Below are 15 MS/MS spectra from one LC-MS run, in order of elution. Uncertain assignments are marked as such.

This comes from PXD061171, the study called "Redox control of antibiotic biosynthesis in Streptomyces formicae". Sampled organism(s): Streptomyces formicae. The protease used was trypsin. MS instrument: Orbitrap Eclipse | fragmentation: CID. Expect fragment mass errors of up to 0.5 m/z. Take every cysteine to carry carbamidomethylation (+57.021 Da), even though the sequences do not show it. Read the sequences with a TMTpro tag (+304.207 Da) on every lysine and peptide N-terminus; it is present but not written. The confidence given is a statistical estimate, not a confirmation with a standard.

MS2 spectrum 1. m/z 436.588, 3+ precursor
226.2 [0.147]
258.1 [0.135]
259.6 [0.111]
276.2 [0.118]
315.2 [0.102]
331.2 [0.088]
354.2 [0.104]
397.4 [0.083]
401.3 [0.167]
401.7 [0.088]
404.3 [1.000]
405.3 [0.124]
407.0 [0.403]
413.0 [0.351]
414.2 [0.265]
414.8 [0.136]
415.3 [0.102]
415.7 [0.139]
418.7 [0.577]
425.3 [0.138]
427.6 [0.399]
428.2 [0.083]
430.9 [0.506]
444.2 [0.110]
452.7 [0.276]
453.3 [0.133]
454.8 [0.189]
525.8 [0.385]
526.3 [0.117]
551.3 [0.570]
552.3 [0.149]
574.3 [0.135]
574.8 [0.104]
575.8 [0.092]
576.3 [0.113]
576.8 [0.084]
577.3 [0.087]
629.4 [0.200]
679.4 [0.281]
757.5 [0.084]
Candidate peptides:
  VPQQHRPAA (confidence 0.99)
Chemical formula: C51[13C]7H95N17[15N]2O15
Organism: Streptomyces formicae
Ions assigned: 258.1 y3, 276.2 y5++, 404.3 b1 or y7++, 407.0 b8+++, 430.9 parent-H2O+++, 452.7 y8++, 525.8 b6++, 551.3 y5, 552.3 y5 13C, 574.3 b7++, 629.4 b3, 679.4 y6, 757.5 b4

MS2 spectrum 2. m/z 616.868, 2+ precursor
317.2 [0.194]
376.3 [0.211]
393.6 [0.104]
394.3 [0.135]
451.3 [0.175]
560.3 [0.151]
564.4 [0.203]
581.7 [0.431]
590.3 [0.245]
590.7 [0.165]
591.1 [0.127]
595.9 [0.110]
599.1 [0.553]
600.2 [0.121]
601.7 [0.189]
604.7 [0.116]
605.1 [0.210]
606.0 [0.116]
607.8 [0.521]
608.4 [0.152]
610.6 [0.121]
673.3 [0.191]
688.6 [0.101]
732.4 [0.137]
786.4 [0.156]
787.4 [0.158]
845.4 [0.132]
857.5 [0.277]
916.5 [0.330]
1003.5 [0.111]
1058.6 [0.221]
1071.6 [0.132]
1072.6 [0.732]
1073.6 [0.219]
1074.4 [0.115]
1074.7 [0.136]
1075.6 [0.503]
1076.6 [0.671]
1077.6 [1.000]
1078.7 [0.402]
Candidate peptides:
  AALGAVEAAR (confidence 0.99)
Chemical formula: C47[13C]7H94N14[15N]2O16
Organism: Streptomyces formicae
Ions assigned: 317.2 y3, 376.3 b1, 393.6 y8++, 560.3 b3, 607.8 parent-H2O++, 673.3 y7, 786.4 y8, 787.4 b6, 857.5 y9, 916.5 b7, 1058.6 b9

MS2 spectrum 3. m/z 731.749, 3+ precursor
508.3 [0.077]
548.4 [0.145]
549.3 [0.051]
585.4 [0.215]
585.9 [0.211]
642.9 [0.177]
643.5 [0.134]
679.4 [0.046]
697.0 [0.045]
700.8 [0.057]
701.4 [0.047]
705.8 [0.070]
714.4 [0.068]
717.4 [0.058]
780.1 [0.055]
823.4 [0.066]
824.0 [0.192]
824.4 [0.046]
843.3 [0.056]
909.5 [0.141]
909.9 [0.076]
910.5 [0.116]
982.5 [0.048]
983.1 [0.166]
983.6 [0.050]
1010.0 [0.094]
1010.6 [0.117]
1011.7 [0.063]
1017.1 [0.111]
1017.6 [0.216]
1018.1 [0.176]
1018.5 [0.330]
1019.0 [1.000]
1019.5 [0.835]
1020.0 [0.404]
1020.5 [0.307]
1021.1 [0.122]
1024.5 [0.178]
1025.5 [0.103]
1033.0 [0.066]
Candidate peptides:
  AGDFVDDKTQGK (confidence 0.90)
Chemical formula: C78[13C]21H160N18[15N]6O30
Organism: Streptomyces formicae
Ions assigned: 508.3 y2, 548.4 b3, 549.3 b3 13C, 585.4 y5++, 642.9 y6++, 823.4 y9++, 909.5 b6 or y11++, 1024.5 b7, 1025.5 b7 13C

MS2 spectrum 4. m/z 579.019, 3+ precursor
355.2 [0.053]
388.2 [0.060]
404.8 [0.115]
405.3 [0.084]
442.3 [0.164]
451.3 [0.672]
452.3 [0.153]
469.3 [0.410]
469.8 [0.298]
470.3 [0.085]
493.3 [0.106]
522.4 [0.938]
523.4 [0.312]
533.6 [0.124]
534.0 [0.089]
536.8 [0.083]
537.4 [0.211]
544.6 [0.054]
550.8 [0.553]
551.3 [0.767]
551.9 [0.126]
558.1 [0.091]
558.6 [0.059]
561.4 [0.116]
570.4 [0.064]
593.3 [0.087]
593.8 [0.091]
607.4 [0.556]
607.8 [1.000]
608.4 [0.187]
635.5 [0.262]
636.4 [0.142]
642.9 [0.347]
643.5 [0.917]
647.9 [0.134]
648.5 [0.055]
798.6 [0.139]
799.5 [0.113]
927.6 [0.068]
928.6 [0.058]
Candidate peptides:
  HPGLVEYLAK (confidence 0.99)
Chemical formula: C69[13C]14H133N15[15N]4O20
Organism: Streptomyces formicae
Ions assigned: 355.2 b4++, 404.8 b5++, 442.3 b1, 451.3 y1, 452.3 y1 13C, 469.3 b6++, 522.4 y2, 523.4 y2 13C, 550.8 b7++, 561.4 y7-H2O++, 570.4 y7++, 607.8 b8++, 635.5 y3, 636.4 y3 13C, 642.9 b9++, 647.9 y9++, 798.6 y4, 927.6 y5

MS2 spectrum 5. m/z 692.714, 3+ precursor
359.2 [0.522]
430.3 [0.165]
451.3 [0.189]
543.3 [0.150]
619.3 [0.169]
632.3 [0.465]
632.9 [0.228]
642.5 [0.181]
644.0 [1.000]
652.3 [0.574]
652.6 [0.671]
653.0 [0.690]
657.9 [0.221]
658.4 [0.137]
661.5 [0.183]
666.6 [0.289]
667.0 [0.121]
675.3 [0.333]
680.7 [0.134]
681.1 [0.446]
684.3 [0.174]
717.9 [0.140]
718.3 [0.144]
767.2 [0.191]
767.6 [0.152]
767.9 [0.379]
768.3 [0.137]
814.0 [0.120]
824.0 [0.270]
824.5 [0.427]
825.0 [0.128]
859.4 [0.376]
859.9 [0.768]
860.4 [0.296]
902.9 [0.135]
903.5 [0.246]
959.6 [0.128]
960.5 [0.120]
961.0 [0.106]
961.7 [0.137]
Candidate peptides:
  VSDNTVDGGTALVLASPR (confidence 0.60)
Ions assigned: 359.2 y3, 430.3 y4, 543.3 y5, 642.5 y6, 652.6 b11-H2O++, 661.5 b11++, 718.3 b12++, 767.9 b13++, 824.0 b14++, 859.9 b15++, 902.9 b16++

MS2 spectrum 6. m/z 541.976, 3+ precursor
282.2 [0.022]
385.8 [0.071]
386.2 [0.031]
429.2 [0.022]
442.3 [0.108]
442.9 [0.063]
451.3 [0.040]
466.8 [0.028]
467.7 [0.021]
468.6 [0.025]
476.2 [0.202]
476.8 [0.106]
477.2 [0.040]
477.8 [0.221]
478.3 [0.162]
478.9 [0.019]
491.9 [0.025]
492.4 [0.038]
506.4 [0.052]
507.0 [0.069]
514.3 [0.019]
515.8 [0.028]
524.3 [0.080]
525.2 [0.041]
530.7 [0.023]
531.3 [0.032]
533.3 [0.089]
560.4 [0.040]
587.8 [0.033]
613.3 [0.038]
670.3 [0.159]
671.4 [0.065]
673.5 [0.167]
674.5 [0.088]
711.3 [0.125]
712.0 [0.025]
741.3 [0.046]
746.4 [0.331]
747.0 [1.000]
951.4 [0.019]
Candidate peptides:
  IAALPLAGGHQSAN (confidence 0.99)
Chemical formula: C65[13C]7H119N19[15N]2O21
Organism: Streptomyces formicae
Ions assigned: 442.3 b6++, 476.2 y10++, 477.8 b7++, 506.4 b8++, 560.4 b3, 613.3 y6, 670.3 y7, 671.4 y7 13C, 673.5 b4, 674.5 b4 13C, 711.3 b12++, 741.3 y8, 746.4 b13++, 951.4 y10

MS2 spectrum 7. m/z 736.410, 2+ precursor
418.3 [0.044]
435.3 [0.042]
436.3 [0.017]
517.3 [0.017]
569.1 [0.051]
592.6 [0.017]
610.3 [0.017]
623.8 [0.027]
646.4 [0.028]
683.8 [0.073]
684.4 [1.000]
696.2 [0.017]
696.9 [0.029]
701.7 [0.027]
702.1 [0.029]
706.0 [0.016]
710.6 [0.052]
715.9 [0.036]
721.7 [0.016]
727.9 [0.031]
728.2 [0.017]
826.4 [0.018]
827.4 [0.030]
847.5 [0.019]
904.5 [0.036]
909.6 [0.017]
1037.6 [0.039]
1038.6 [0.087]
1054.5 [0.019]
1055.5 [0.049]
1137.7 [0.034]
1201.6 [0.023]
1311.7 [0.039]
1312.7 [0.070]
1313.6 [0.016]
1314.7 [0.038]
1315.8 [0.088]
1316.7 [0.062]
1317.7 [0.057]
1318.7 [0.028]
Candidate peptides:
  LVEYVEYPR (confidence 0.90)
Chemical formula: C63[13C]7H107N13[15N]2O19
Organism: Streptomyces formicae
Ions assigned: 435.3 y3, 436.3 y3 13C

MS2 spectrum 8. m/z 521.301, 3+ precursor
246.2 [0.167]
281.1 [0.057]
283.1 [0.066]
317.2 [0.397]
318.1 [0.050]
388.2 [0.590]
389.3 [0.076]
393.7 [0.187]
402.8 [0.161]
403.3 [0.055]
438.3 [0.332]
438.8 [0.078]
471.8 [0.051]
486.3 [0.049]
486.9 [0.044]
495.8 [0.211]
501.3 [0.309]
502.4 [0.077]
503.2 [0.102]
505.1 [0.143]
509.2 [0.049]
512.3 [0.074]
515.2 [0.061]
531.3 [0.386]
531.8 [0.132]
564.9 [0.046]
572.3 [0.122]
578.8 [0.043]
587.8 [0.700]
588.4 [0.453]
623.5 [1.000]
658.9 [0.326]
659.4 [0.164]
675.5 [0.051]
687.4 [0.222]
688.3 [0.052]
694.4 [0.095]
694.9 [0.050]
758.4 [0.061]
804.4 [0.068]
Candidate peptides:
  LGLSEADALAAAR (confidence 0.99)
Chemical formula: C61[13C]7H117N17[15N]2O22
Organism: Streptomyces formicae
Ions assigned: 246.2 y2, 317.2 y3, 388.2 y4, 389.3 y4 13C, 402.8 b5++, 438.3 b6++, 486.9 b7-H2O++, 495.8 b7++, 501.3 y5, 502.4 y5 13C, 531.3 b8++, 572.3 y6, 587.8 b9++, 588.4 b3, 623.5 b10++, 658.9 b11++, 675.5 b4, 687.4 y7, 688.3 y7 13C, 694.4 b12++, 758.4 y8, 804.4 b5

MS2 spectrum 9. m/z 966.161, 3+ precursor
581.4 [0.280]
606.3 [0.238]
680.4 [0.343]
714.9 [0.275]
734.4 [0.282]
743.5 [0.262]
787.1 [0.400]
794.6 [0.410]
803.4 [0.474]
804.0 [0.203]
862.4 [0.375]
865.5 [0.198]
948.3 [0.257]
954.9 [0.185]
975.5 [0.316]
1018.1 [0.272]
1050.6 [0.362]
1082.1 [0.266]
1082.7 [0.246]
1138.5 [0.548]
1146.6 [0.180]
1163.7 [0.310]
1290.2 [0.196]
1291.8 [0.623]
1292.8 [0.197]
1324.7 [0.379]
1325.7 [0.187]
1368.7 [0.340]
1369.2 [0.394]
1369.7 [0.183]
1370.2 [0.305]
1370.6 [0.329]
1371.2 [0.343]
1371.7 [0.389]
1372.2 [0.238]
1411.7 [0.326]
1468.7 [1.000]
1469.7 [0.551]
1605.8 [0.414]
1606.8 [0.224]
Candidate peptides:
  YLVNAGQLQHGSWYLQQGTEGSR (confidence 0.99)
Chemical formula: C122[13C]7H195N35[15N]2O39
Organism: Streptomyces formicae
Ions assigned: 581.4 b2, 606.3 y6, 680.4 b3, 714.9 b10++, 734.4 y7, 743.5 b11++, 787.1 b12++, 794.6 b4 or y14-H2O++, 803.4 y14++, 862.4 y8, 865.5 b5, 975.5 y9, 1018.1 b15++, 1050.6 b7, 1082.1 b16++, 1138.5 y10, 1163.7 b8, 1291.8 b9, 1292.8 b9 13C, 1324.7 y11, 1325.7 y11 13C, 1411.7 y12, 1468.7 y13, 1469.7 y13 13C, 1605.8 y14, 1606.8 y14 13C

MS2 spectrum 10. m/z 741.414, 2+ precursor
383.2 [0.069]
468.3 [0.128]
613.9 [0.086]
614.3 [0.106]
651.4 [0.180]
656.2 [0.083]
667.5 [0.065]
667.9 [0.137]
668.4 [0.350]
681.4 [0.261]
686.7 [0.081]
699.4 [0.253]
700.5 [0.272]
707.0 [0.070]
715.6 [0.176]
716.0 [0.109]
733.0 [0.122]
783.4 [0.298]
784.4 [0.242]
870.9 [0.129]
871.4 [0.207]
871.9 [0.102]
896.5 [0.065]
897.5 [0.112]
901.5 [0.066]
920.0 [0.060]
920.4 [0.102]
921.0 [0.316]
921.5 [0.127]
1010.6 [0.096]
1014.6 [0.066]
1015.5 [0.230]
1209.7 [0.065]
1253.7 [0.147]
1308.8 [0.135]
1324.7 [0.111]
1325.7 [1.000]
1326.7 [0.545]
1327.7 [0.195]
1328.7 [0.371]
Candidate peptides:
  YAEDIIQAVR (confidence 0.90)
Chemical formula: C60[13C]7H109N15[15N]2O20
Organism: Streptomyces formicae
Ions assigned: 468.3 b1, 668.4 b3, 699.4 y6, 783.4 b4, 896.5 b5, 1014.6 y9

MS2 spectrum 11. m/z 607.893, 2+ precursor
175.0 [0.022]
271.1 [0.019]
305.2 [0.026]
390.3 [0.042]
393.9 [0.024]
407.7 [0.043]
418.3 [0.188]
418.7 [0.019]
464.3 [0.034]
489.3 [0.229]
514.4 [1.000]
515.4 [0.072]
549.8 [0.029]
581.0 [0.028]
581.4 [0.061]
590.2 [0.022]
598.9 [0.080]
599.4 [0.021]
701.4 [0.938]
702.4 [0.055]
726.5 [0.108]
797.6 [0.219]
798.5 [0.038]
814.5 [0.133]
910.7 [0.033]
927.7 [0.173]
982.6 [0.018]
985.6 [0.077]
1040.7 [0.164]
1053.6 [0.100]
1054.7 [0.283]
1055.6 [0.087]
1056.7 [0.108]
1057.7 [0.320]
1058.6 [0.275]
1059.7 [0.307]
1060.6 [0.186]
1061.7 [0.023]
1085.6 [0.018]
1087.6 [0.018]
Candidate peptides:
  LAPDLLLR (confidence 0.99)
Chemical formula: C50[13C]7H100N12[15N]2O14
Organism: Streptomyces formicae
Ions assigned: 175.0 y1, 390.3 a1, 418.3 b1, 489.3 b2, 514.4 y4, 515.4 y4 13C, 598.9 parent-H2O++, 701.4 b4, 702.4 b4 13C, 726.5 y6, 797.6 y7, 798.5 y7 13C, 814.5 b5, 927.7 b6, 1040.7 b7

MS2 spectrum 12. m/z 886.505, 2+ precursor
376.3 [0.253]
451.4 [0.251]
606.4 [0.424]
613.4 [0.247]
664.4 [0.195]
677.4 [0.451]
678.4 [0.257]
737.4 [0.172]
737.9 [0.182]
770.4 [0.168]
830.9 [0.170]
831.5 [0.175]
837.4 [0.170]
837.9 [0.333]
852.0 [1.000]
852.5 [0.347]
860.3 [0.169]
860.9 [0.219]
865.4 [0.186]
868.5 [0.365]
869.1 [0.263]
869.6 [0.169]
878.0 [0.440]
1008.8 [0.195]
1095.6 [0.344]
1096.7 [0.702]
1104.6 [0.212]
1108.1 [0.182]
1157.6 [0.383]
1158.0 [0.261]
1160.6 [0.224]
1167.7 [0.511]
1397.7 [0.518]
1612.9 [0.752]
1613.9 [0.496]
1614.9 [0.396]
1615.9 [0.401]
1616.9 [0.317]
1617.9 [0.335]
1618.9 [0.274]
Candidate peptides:
  ATEAPIGPWLLSGR (confidence 0.60)
Ions assigned: 376.3 b1, 606.4 b3, 677.4 b4, 678.4 b4 13C, 878.0 parent-H2O++, 1095.6 y10

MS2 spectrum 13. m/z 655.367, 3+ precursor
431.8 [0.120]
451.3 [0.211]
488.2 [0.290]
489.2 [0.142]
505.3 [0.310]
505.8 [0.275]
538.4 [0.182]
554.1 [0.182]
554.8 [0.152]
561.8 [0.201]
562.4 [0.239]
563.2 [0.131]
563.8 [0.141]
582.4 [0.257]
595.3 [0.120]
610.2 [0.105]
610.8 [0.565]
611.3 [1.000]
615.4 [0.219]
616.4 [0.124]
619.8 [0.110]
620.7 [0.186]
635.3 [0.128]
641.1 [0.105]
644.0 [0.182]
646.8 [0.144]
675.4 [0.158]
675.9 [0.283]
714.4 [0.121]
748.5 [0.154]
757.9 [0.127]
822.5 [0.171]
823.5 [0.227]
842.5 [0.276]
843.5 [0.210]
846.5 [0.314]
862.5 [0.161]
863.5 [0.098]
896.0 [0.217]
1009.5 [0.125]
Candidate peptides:
  DSGAIGGFININNIVR (confidence 0.90)
Chemical formula: C80[13C]7H143N23[15N]2O26
Organism: Streptomyces formicae
Ions assigned: 505.3 b8++, 561.8 b9++, 615.4 y5, 635.3 b4, 675.4 b11++, 748.5 b5, 842.5 y7, 862.5 b7, 863.5 b7 13C, 1009.5 b8

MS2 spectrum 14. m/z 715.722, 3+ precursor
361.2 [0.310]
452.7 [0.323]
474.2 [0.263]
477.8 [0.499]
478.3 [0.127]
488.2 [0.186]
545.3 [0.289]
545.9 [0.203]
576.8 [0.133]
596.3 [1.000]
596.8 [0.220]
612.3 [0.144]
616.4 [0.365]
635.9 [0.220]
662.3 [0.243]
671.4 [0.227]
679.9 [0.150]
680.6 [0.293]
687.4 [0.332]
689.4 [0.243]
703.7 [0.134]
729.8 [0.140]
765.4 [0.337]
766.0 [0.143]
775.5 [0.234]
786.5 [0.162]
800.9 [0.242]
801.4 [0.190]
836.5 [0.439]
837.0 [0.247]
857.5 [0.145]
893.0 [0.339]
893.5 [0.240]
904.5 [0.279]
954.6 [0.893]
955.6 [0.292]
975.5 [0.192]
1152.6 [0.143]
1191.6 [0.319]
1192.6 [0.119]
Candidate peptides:
  LDELEADTPAVAAALWR (confidence 0.99)
Chemical formula: C90[13C]7H154N22[15N]2O30
Organism: Streptomyces formicae
Ions assigned: 361.2 y2, 452.7 b5++, 474.2 y3, 477.8 y9++, 488.2 b6++, 545.3 y4, 545.9 b7++, 596.3 b8++, 612.3 y12-H2O++, 616.4 y5, 635.9 b9-H2O++, 662.3 b3, 671.4 b10-H2O++, 680.6 b10++, 687.4 y6, 729.8 b11++, 765.4 b12++, 775.5 b4, 786.5 y7, 800.9 b13++, 836.5 b14++, 857.5 y8, 893.0 b15++, 904.5 b5, 954.6 y9, 955.6 y9 13C, 975.5 b6, 1152.6 y11-H2O, 1191.6 b8, 1192.6 b8 13C

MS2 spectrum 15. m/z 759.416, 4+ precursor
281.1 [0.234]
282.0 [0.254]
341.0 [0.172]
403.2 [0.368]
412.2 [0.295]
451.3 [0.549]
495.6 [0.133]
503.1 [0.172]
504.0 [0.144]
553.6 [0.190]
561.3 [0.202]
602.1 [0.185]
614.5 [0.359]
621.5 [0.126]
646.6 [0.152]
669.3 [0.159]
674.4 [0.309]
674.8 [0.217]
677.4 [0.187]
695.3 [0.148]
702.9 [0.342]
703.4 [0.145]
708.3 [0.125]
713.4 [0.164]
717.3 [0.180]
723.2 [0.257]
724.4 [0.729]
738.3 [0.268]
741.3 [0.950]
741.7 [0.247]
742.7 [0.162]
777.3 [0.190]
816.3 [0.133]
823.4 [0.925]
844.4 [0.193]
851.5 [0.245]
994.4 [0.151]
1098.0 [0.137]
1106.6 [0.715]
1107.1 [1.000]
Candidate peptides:
  QAGYVPGEQIGLALDVAASEFYK (confidence 0.90)
Chemical formula: C127[13C]14H218N28[15N]4O41
Organism: Streptomyces formicae
Ions assigned: 451.3 y1, 561.3 b3, 614.5 y2, 674.4 b10++, 702.9 b11++, 724.4 b4, 816.3 y12++, 823.4 b5, 844.4 y13++, 851.5 b14++, 994.4 b17++, 1106.6 b8 or y18++